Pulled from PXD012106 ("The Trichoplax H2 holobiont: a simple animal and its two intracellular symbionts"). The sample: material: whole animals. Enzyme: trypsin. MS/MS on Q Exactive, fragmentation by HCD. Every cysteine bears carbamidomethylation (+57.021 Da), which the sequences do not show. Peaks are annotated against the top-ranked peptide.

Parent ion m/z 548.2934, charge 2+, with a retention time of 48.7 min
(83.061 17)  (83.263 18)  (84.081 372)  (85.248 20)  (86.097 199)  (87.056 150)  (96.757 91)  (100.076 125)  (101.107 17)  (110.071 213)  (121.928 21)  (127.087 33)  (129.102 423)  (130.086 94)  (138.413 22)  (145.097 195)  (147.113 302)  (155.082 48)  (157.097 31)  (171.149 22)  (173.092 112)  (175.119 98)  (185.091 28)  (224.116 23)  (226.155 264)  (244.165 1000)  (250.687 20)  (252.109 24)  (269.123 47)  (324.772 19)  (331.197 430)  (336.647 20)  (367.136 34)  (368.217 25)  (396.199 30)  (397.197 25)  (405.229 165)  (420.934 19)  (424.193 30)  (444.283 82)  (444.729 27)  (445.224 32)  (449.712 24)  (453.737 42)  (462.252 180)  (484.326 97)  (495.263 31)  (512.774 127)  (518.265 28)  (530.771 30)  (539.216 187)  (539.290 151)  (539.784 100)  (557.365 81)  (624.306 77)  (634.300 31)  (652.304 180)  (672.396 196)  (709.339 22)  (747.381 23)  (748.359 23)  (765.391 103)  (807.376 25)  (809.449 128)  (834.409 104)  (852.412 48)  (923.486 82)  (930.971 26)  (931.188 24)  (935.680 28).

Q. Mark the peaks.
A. [(147.113, "y1 +K"), (244.165, "y2 +P"), (331.197, "y3 +S"), (444.283, "y4 +I"), (557.365, "y5 +I"), (672.396, "y6 +D"), (809.449, "y7 +H"), (405.229, "y7++"), (923.486, "y8 +N"), (462.252, "y8++"), (512.774, "y9++ +T"), (173.092, "b2 +AT"), (424.193, "b4 +NH"), (539.216, "b5 +D"), (652.304, "b6 +I"), (765.391, "b7 +I"), (852.412, "b8 +S"), (129.102, "y1-H2O"), (130.086, "y1-NH3"), (226.155, "y2-H2O"), (453.737, "y8-NH3++"), (155.082, "b2-H2O"), (269.123, "b3-H2O"), (634.300, "b6-H2O"), (747.381, "b7-H2O"), (748.359, "b7-NH3"), (834.409, "b8-H2O"), (145.097, "a2"), (396.199, "a4"), (624.306, "a6"), (539.290, "parent-H2O++"), (539.784, "parent-NH3++"), (157.097, "SP-CO internal"), (185.091, "SP internal"), (224.116, "NH-CO internal"), (252.109, "NH internal"), (367.136, "NHD internal"), (84.081, "imm. K-NH3"), (86.097, "imm. L/I"), (87.056, "imm. N"), (101.107, "imm. K"), (110.071, "imm. H")]

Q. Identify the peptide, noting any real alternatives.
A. ATNHDIISPK [99%]

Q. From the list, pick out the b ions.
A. b2, b4, b5, b6, b7 and b8.

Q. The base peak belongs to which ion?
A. The peak at m/z 244.165 is y2: the last 2 residues (PK), charge 1+.

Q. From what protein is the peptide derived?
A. ENTH domain-containing protein (TRIADDRAFT_25611, B3RYD3, Trichoplax adhaerens), residues 26 to 35.

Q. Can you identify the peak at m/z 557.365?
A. Assignment for m/z 557.365: y5, i.e. the last 5 residues (IISPK), charge 1+.